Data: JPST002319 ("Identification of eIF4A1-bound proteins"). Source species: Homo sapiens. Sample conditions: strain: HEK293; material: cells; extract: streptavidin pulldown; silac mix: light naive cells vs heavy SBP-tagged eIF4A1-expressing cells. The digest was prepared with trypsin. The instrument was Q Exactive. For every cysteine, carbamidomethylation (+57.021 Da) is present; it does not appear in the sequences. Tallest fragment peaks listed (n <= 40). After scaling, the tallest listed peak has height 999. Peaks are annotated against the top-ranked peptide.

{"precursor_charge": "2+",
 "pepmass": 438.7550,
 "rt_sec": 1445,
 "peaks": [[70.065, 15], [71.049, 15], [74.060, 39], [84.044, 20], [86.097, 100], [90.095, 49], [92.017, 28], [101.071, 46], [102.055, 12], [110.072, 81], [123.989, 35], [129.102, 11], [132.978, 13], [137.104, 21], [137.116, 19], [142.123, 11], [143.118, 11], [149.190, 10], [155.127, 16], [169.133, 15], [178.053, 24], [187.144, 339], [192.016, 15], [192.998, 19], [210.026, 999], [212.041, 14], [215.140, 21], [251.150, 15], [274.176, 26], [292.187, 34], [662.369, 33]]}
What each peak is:
y1 +K(+8)	155.13
y2 +H	292.19
y5 +EQI	662.37
b2 +TI	215.14
y1-H2O	137.12
y2-H2O	274.18
a1	74.06
a2	187.14
E-H2O immonium	84.04
L/I immonium	86.10
Q immonium	101.07
E immonium	102.06
H immonium	110.07
Assignment: TIEQIHK(+8)
Posterior probability: 40%
Alternatives: anything else - 60%
Neutral mass: 875.495 Da